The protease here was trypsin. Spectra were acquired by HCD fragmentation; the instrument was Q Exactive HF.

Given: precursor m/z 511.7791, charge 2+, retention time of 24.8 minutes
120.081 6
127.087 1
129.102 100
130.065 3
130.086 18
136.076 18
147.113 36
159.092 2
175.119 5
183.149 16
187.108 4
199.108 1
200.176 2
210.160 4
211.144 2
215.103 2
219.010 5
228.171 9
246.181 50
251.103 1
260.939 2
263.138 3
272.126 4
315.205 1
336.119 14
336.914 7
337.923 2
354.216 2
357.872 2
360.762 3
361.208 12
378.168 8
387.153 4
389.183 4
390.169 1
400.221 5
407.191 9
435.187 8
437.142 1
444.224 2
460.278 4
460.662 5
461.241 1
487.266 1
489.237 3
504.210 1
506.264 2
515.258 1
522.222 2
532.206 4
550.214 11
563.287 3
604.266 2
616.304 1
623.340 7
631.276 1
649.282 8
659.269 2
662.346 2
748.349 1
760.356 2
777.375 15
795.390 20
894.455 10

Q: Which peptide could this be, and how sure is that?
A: KVGDYVDVK (firm)

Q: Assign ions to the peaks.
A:
129.102: y1-H2O
246.181: y2
147.113: y1
795.390: y7
136.076: Imm-Y
130.086: y1-NH3
777.375: b7
336.119: int. GDY
361.208: y3
894.455: y8
228.171: b2
378.168: int. DYV
435.187: int. VGDY
623.340: y5
400.221: b4
187.108: int. VD-CO
272.126: int. VGD
460.278: y4
210.160: b2-H2O
263.138: int. YV
563.287: b5
662.346: b6
215.103: int. VD
211.144: b2-NH3
200.176: a2
760.356: b7-NH3